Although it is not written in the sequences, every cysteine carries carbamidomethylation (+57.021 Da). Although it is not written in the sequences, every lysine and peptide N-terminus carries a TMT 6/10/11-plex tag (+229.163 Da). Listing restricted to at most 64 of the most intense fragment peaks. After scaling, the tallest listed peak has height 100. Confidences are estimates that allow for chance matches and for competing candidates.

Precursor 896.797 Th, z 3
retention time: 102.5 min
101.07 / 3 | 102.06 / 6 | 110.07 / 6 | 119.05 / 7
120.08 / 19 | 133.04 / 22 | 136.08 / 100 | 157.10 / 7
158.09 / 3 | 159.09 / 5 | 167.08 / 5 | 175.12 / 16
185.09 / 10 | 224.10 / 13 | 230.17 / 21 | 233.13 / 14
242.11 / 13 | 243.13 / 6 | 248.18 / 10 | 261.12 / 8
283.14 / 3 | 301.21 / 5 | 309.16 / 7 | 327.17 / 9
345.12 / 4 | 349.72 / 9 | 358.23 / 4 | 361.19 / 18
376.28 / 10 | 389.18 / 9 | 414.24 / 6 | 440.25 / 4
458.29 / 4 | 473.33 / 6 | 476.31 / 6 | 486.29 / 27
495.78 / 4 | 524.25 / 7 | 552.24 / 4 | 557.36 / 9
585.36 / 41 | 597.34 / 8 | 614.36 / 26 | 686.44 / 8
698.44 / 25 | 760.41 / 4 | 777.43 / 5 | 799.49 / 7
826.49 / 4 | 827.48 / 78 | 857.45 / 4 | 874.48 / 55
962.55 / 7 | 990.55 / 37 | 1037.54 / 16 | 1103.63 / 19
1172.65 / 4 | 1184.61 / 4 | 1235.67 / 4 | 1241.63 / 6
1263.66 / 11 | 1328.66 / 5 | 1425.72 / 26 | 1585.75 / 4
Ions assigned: 175.12 = y1 +R, 614.36 = y5, 777.43 = y6 +Y, 874.48 = y7 +P, 1037.54 = y8 +Y, 1184.61 = y9 +F, 1241.63 = y10 +G, 1328.66 = y11 +S, 1425.72 = y12 +P, 1585.75 = y13 +C, 301.21 = b1 +A, 358.23 = b2 +G, 486.29 = b3 +Q, 585.36 = b4 +V, 698.44 = b5 +L, 827.48 = b6 +E, 990.55 = b7 +Y, 1103.63 = b8 +L, 1263.66 = b9 +C, 158.09 = y1-NH3, 597.34 = y5-NH3, 760.41 = y6-NH3, 857.45 = y7-NH3, 458.29 = a3, 557.36 = a4, 799.49 = a6, 962.55 = a7, 1235.67 = a9, 157.10 = internal PS-CO, 167.08 = internal PS-H2O, 185.09 = internal PS, 224.10 = internal PSG-H2O, 233.13 = internal YP-CO, 242.11 = internal PSG, 243.13 = internal LE, 261.12 = internal YP, 309.16 = internal PTQ-H2O, 327.17 = internal PTQ, 345.12 = internal CPS, 389.18 = internal PSGF, 440.25 = internal PTQI, 552.24 = internal PSGFY, 101.07 = immonium Q, 102.06 = immonium E, 120.08 = immonium F, 133.04 = immonium C(cam), 136.08 = immonium Y, 230.17 = intact tag
Assignment: AGQVLEYLCPSGFYPYPTQIR
Probability: 0.99
Other candidates: n/a
Modified residues: only the fixed ones
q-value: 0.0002
Source protein: Complement factor B (CFB, P81187)
Position in protein: 54-74
Organism: Bos taurus
Precursor neutral mass: 2687.369 Da
Stretches of unproven order: P17-I20

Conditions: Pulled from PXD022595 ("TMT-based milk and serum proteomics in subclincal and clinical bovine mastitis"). Organism(s): Bos taurus. Sample conditions: material: serum. The protein sample was treated with trypsin for digestion. Instrument = Q Exactive.